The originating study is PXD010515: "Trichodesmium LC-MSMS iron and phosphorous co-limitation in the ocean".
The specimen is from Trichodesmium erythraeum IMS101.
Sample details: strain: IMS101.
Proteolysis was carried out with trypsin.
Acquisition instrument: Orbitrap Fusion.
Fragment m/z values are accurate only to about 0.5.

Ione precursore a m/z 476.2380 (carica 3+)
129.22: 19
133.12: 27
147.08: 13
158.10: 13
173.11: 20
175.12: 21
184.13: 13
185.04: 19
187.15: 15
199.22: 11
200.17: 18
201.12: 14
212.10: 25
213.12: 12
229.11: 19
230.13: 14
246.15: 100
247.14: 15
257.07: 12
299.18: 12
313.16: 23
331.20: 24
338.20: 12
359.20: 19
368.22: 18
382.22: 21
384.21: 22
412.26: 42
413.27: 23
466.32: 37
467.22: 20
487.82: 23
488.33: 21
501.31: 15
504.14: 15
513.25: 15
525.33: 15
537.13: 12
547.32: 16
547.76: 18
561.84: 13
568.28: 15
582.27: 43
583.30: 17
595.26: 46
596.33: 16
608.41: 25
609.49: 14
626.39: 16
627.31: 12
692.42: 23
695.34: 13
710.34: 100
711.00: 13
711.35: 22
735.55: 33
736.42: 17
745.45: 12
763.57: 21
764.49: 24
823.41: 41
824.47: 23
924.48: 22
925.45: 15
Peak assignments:
  246.15 a2
  710.34 y5
  595.26 y4
  412.26 y6^2
  823.41 y6
  466.32 y3
  331.20 b3
  824.47 y6 13C
  313.16 b3-18
  924.48 y7
  384.21 b4-18
  359.20 b7^2
  596.33 y4 13C
  513.25 y8^2
  925.45 y7 13C
  147.08 y1
Match: C[Carbamidomethyl]IGATTIDEYRK
Certainty: low
Competing matches: C[Carbamidomethyl]IGATTLDEYRK - low